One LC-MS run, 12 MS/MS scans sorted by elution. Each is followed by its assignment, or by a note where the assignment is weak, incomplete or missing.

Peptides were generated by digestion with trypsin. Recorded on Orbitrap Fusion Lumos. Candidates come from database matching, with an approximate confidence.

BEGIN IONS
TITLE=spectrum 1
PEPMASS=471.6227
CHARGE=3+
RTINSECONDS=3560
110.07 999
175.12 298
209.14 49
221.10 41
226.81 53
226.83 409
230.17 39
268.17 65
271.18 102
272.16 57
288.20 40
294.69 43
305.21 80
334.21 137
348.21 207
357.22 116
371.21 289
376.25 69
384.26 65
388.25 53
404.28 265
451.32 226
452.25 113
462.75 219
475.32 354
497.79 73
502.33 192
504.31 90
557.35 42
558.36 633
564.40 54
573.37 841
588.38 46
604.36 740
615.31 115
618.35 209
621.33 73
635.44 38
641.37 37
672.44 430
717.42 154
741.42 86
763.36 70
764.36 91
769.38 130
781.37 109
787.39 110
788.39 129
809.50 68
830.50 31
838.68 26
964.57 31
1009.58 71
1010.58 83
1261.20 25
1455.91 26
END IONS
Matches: {"(tmtpro)-VAT(fo)HVATILR": "high"}
Modified residues: a TMTpro tag on the N-terminus and formylation on T3
Theoretical neutral mass: 1411.8472 Da
Error: -0.6 ppm
Matched intensity: 56%
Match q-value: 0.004
Organism: Bdellovibrio bacteriovorus
Fragment annotation: H immonium (110.07), y1 (175.12), y2-NH3 (271.18), int VAT (272.16), y2 (288.20), tag ion (305.21), b4(2+) (371.21), y3-NH3 (384.26), b1 (404.28), b2 (475.32), b7-H2O(2+) (497.79), y4 (502.33), y5 (573.37), b3 (604.36), y6 (672.44), b4 (741.42), y7 (809.50), y9 (1009.58), y9 isotope (1010.58)

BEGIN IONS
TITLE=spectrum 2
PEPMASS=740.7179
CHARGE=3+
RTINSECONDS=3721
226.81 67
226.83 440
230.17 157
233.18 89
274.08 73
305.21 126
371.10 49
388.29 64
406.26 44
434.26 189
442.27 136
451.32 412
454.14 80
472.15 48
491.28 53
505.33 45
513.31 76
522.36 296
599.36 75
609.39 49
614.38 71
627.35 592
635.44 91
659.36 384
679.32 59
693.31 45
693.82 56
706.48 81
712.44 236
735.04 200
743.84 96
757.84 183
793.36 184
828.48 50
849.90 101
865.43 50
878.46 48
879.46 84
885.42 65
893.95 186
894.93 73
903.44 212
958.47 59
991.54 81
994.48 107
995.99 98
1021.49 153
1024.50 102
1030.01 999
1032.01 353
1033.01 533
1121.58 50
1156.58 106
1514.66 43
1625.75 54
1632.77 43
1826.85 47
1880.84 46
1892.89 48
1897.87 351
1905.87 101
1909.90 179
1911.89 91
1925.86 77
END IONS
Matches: {"(tmtpro)-EGPAEDFANQEAIAK(tmtpro) with a sodium ion in place of a proton (+21.982 Da); the site is not settled": "high"}
Fragment annotation: tag ion (305.21), a1 (406.26), b1 (434.26), y1 (451.32), b2 (491.28), y2-NH3 (505.33), y2 (522.36), y3 (635.44), y4 (706.48), prec-NH3(3+) (735.04), y13(2+) (865.43), y14(2+) (893.95), b11 (1514.66)

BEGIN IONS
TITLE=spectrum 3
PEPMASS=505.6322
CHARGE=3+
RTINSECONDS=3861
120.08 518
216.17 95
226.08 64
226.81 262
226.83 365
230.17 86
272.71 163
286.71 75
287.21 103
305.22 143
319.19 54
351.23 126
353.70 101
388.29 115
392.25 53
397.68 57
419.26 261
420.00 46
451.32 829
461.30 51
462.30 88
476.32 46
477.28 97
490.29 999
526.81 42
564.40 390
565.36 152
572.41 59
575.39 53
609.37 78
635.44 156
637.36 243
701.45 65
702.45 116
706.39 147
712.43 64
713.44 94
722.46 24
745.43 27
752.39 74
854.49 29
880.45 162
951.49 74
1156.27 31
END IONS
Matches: {"(tmtpro)-NAFS(fo)QALK(tmtpro)": "high"}
Modified residues: a TMTpro tag on the N-terminus, formylation on S4 and a TMTpro tag on K8
Theoretical neutral mass: 1513.8750 Da
Error: -0.1 ppm
Matched intensity: 58%
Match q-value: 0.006
Fragment annotation: F immonium (120.08), tag ion (305.22), b1 (419.26), y1 (451.32), a2 (462.30), b2 (490.29), y2 (564.40), a3 (609.37), y3 (635.44), b3 (637.36), b4 (752.39), b5 (880.45), b6 (951.49)

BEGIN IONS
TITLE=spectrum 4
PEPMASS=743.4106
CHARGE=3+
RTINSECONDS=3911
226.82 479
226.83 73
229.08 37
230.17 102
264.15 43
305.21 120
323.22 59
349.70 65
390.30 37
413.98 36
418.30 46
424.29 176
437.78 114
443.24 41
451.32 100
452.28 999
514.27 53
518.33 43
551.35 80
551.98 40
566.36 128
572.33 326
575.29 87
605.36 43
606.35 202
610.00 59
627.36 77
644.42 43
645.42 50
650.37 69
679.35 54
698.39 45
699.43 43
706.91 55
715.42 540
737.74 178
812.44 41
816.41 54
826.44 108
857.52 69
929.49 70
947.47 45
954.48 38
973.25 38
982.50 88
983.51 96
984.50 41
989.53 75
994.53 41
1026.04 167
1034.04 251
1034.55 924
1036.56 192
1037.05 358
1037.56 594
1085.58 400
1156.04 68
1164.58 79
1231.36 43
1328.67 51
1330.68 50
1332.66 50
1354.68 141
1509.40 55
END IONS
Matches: {"(tmtpro)-GGVSLRPGDGVIHSW(kyn)LNR": "very low"}
Fragment annotation: tag ion (305.21), b6(2+) (437.78), b3 (518.33), b9(2+) (572.33), y4-NH3 (575.29), b4 (605.36), b11(2+) (650.37), y5 (679.35), b12(2+) (706.91), prec-NH3(3+) (737.74), y14(2+) (812.44), y6 (816.41), b6-NH3 (857.52), y7 (929.49), y9 (1085.58), y12 (1354.68)

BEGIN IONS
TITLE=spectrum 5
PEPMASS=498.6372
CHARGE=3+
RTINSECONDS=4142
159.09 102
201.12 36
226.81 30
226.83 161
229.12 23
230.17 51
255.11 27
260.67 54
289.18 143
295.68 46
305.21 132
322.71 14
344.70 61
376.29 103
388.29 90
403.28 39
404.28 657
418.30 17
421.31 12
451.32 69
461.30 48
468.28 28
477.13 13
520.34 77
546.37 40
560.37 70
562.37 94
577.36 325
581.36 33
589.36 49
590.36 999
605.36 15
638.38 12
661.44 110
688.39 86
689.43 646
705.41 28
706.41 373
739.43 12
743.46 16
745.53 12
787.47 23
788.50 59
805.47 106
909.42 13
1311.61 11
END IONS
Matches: {"(tmtpro)-VWVVEGS(-h2o)K(tmtpro)": "high"}
Modified residues: a TMTpro tag on the N-terminus, dehydration on S7 and a TMTpro tag on K8
Theoretical neutral mass: 1492.8899 Da
Error: -0.1 ppm
Matched intensity: 83%
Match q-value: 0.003
Fragment annotation: W immonium (159.09), int VE-CO (201.12), int VE (229.12), y2(2+) (260.67), y3(2+) (289.18), tag ion (305.21), y4-H2O(2+) (344.70), a1 (376.29), b1 (404.28), y1 (451.32), y2 (520.34), a2 (562.37), y3 (577.36), b2 (590.36), a3 (661.44), y4-H2O (688.39), b3 (689.43), y4 (706.41), y5-H2O (787.47), b4 (788.50), y5 (805.47)

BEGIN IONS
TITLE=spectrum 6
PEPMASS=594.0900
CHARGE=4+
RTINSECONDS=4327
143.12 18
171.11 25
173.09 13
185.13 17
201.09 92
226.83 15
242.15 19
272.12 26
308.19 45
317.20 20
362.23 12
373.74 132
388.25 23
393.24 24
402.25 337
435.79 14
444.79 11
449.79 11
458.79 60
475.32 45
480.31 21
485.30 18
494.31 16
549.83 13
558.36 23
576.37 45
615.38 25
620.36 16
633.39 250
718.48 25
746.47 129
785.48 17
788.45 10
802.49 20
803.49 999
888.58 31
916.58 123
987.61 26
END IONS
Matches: {"(tmtpro)-TATTWGYNGNLLGPAVK(tmtpro) as its M+2 isotope": "low", "(tmtpro)-NLTLMVGFNRRFAPLYR as its M+1 isotope": "very low"}
The fragments do not clearly separate these candidates.
Fragment annotation, assuming the first: y5(2+) (388.25), y6(2+) (444.79), y8(2+) (558.36), y4 (718.48), y6 (888.58)

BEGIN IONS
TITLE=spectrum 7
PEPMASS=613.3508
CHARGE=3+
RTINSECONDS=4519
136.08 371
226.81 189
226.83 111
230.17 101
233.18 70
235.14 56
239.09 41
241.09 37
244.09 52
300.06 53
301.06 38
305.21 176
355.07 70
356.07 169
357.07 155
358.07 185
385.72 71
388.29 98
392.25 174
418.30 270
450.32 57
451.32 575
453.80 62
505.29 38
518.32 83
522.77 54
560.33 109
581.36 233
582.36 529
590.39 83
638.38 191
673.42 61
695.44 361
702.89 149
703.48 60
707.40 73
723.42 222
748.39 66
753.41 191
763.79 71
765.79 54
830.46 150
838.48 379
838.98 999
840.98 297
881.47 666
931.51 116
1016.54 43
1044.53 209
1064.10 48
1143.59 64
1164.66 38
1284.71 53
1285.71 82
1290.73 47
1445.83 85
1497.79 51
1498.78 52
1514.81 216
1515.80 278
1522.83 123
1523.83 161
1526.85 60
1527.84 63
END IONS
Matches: {"(tmtpro)-LYGN(deam)QYVIMK(tmtpro)": "very high"}
Modified residues: a TMTpro tag on the N-terminus, deamidation on N4 and a TMTpro tag on K10
Theoretical neutral mass: 1837.0305 Da
Error: +0.0 ppm
Matched intensity: 38%
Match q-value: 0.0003
Organism: Bdellovibrio bacteriovorus
Fragment annotation: Y immonium (136.08), tag ion (305.21), b1 (418.30), y1 (451.32), b2 (581.36), y2 (582.36), b3 (638.38), y3 (695.44), b4 (753.41), b5 (881.47), a6 (1016.54), b6 (1044.53), b7 (1143.59)

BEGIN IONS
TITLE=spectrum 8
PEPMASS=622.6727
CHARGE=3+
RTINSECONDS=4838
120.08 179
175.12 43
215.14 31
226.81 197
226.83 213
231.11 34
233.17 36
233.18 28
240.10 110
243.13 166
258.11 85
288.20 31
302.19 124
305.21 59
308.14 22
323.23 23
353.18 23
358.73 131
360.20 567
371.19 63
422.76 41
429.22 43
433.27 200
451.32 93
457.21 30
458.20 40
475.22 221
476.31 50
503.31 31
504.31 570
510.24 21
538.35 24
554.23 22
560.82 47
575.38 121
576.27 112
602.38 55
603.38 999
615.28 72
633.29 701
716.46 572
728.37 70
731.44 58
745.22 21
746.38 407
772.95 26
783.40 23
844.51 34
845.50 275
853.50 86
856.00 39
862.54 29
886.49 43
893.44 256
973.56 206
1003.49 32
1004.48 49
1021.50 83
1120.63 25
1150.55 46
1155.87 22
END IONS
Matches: {"(tmtpro)-QAVLEQFLGTN(deam)GQR": "very high"}
Modified residues: a TMTpro tag on the N-terminus and deamidation on N11
Theoretical neutral mass: 1864.9968 Da
Error: -0.3 ppm
Matched intensity: 80%
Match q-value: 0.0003
Fragment annotation: F immonium (120.08), y1 (175.12), int LE-CO (215.14), int EQ-H2O (240.10), int LE (243.13), int EQ (258.11), tag ion (305.21), y6-H2O(2+) (308.14), int LEQ-H2O (353.18), y3 (360.20), int LEQ (371.19), b1 (433.27), y4-H2O (457.21), y4-NH3 (458.20), y4 (475.22), a2 (476.31), b2 (504.31), a3 (575.38), y5 (576.27), b3 (603.38), y6-H2O (615.28), y6 (633.29), b4 (716.46), y7-H2O (728.37), y7 (746.38), b5 (845.50), y8 (893.44), b6 (973.56), y9-H2O (1003.49), y9-NH3 (1004.48), y9 (1021.50), b7 (1120.63), y10 (1150.55)

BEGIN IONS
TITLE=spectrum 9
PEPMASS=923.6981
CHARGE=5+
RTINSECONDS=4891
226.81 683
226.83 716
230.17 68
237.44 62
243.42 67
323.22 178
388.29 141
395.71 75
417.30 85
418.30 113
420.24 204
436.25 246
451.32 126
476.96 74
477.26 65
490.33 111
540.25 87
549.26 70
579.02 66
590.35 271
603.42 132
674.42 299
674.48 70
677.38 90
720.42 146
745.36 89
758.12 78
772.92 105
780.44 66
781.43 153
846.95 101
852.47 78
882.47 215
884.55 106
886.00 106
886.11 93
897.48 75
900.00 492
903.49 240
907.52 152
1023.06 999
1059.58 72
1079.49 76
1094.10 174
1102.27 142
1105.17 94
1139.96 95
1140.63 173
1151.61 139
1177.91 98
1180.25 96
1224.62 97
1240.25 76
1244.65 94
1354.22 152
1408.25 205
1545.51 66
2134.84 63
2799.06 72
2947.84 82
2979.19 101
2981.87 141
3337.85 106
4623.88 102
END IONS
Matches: {"(tmtpro)-MPSSTSDSVLGK(tmtpro)PMVSVDAAPAIAMPPRPYVPPVQQQR as its M+1 isotope": "high"}
Modified residues: a TMTpro tag on the N-terminus and a TMTpro tag on K12
Theoretical neutral mass: 4612.4465 Da
Matched intensity: 35%
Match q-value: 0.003
Organism: Bdellovibrio bacteriovorus
Fragment annotation: b1 (436.25), int LGK(tmtpro) (603.42), y13-NH3(2+) (772.92), y13(2+) (781.43), y14(2+) (846.95), y7 (852.47), y15(2+) (882.47), b12(2+) (900.00), y18(2+) (1023.06), b8-H2O (1079.49), y20(2+) (1094.10), y28(3+) (1102.27), y29(3+) (1139.96), y21(2+) (1151.61), y23(2+) (1244.65), y26(2+) (1408.25)

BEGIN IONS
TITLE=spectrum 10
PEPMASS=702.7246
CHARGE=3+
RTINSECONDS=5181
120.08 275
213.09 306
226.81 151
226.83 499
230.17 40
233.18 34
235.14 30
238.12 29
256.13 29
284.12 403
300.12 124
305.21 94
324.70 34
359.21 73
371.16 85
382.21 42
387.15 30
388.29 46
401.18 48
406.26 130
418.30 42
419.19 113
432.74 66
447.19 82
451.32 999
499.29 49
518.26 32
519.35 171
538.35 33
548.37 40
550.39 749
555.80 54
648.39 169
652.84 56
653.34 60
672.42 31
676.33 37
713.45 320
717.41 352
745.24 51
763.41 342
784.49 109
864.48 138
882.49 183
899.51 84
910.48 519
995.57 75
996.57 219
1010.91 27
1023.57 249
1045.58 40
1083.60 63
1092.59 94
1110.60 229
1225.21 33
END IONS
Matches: {"(tmtpro)-TIES(fo)FLSPDAYVK(tmtpro)": "high"}
Modified residues: a TMTpro tag on the N-terminus, formylation on S4 and a TMTpro tag on K13
Theoretical neutral mass: 2105.1542 Da
Error: -1.0 ppm
Matched intensity: 72%
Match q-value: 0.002
Organism: Bdellovibrio bacteriovorus
Fragment annotation: F immonium (120.08), int PD (213.09), int PDA (284.12), int SPD (300.12), tag ion (305.21), int SPDA (371.16), b1 (406.26), int PDAY (447.19), y1 (451.32), b2 (519.35), y2 (550.39), b3 (648.39), y3 (713.45), b4 (763.41), y4 (784.49), y5-NH3 (882.49), y5 (899.51), b5 (910.48), a6 (995.57), y6 (996.57), b6 (1023.57), y7 (1083.60), b7-H2O (1092.59), b7 (1110.60)

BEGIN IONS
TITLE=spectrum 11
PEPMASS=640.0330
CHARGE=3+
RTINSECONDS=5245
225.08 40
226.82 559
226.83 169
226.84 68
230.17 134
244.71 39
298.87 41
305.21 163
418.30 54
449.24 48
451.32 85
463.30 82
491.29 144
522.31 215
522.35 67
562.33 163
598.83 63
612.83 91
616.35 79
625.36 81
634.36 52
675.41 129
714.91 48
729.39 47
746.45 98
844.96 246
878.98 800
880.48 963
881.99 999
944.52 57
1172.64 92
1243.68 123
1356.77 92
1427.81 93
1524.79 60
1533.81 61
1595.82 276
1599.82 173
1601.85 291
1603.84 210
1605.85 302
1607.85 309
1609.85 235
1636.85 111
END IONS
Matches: {"(tmtpro)-WALAEVVETAK(tmtpro)A with a sodium ion in place of a proton (+21.982 Da); the site is not settled": "high"}
Organism: Bdellovibrio bacteriovorus
Fragment annotation: tag ion (305.21), a1 (463.30), b1 (491.29), y7(2+) (522.31), y2 (522.35), b2 (562.33), prec-NH3(3+) (634.36), b3 (675.41), b4 (746.45), y6 (944.52), y8 (1172.64), y9 (1243.68), y10 (1356.77), y11 (1427.81)

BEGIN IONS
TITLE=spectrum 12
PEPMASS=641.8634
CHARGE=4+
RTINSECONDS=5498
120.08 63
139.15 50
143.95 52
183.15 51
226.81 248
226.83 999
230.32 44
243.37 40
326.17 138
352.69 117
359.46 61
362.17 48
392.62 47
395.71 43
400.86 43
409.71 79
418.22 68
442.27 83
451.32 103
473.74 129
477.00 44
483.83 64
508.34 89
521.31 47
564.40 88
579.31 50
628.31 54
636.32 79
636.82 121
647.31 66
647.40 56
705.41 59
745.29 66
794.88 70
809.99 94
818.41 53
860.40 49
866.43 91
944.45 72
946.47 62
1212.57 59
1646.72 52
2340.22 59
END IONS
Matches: {"(tmtpro)-HFDNQPIDLPLDVLLGK(tmtpro), carrying a sodium ion in place of a proton (+21.982 Da) at an undetermined site": "high"}
Fragment annotation: F immonium (120.08), int PID (326.17), b3(2+) (352.69), b4(2+) (409.71), b1 (442.27), y1 (451.32), b5(2+) (473.74), y2 (508.34), b8(2+) (636.32), b8(2+) isotope (636.82), y9(2+) (647.40), y12(2+) (809.99), b4 (818.41), b12(2+) (866.43), b5 (946.47)